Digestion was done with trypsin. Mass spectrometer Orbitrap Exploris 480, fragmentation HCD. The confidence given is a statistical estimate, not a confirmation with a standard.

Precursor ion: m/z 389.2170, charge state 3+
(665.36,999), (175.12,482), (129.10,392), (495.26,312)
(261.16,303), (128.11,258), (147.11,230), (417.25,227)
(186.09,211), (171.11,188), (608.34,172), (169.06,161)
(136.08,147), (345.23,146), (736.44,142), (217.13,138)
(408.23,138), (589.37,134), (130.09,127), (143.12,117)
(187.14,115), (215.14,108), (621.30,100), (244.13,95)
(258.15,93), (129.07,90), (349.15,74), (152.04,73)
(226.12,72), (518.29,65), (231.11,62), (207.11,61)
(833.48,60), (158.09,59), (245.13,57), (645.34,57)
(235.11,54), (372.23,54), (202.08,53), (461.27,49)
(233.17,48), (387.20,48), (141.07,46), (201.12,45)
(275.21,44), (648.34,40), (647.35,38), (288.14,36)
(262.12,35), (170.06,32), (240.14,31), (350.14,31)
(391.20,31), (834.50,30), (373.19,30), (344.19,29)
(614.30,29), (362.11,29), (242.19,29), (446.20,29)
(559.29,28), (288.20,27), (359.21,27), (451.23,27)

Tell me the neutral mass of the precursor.
The calculation (m/z − 1.00728) × 3 returns 1164.629 Da.

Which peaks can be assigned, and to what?
129.10 [y1-H2O]; 130.09 [y1-NH3]; 147.11 [y1]; 158.09 [a2]; 169.06 [b2-NH3]; 186.09 [b2]; 275.21 [y2]; 417.25 [y7(2+)]; 589.37 [y5]; 736.44 [y6]; 833.48 [y7]

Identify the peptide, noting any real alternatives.
GQFPFSNLKK - firm
Likely interfering peptide: IGLSFNK (2+), giving 171.11 [b2]; 261.16 [y2]; 408.23 [y3]; 495.26 [y4]; 608.34 [y5]; 665.36 [y6]